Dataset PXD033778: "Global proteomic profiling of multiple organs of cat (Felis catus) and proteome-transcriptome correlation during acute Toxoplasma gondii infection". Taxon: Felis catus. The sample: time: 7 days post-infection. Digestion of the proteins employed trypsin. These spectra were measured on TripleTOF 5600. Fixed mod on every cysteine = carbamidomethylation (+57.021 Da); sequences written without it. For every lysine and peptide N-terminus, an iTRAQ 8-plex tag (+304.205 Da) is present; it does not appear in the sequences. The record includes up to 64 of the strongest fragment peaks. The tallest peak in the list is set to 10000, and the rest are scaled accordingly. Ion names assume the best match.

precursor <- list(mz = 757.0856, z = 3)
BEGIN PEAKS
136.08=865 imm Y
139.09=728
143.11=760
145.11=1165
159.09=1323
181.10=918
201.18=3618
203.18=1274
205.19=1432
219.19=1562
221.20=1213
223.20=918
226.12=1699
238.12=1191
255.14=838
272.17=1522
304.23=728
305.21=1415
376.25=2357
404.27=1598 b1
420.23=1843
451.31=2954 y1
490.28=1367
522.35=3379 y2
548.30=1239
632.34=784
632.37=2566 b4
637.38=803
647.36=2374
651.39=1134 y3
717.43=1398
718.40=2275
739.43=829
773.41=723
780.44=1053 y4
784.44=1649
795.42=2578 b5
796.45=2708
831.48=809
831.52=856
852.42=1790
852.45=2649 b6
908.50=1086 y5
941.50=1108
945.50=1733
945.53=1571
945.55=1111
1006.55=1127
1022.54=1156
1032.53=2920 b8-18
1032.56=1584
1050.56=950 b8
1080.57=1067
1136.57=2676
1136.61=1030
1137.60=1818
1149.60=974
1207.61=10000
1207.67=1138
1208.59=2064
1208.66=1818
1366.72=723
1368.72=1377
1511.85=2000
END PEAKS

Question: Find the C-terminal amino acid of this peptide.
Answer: It is lysine (K).

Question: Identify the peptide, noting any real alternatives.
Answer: VGGNYGPTVLVQEEAK - 0.99

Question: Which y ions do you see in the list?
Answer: y1, y2, y3, y4 and y5.

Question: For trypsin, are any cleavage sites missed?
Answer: There are none.

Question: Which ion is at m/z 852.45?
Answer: The peak at m/z 852.45 is the ion b6, which here means the first 6 residues (VGGNYG), charge 1+.

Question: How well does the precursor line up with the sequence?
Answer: Calculated m/z: 757.0931; error: -9.9 ppm.